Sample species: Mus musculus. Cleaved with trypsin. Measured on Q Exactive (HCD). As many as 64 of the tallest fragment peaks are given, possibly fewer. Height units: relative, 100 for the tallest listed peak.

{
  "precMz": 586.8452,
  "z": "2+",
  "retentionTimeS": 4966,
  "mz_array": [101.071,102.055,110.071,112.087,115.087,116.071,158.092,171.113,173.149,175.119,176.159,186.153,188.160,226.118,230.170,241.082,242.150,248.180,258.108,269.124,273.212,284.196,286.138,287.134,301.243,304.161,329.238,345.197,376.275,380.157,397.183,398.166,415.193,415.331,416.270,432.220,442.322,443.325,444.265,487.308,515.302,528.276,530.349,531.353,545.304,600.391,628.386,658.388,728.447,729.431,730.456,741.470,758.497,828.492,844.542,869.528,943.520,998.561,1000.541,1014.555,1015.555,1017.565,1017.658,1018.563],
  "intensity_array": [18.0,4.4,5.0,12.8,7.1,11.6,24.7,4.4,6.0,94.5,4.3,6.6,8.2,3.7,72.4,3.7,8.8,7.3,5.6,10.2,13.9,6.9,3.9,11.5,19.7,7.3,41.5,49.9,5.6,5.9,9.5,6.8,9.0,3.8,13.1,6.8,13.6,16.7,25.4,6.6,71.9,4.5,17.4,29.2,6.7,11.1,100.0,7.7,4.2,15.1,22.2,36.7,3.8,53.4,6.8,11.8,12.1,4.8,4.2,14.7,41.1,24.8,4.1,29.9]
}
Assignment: (+229.16)-DVALLQER [50%]; alternatively (+229.16)-DVAILQER [50%]
Leucine and isoleucine cannot be told apart here.
Fragment assignments (top candidate):
ion	m/z
imm. Q	101.071
imm. E	102.055
imm. R-NH3	112.087
y1-NH3	158.092
internal VA	171.113
y1	175.119
cleaved tag	230.170
internal LQ	242.150
internal QE	258.108
internal VAL	284.196
y2-NH3	287.134
y2	304.161
b1	345.197
y3-NH3	415.193
a2	416.270
y3	432.220
b2	444.265
a3	487.308
b3	515.302
y4-NH3	528.276
y4	545.304
a4	600.391
b4	628.386
y5	658.388
y6	729.431
b5	741.470
y7	828.492
b6	869.528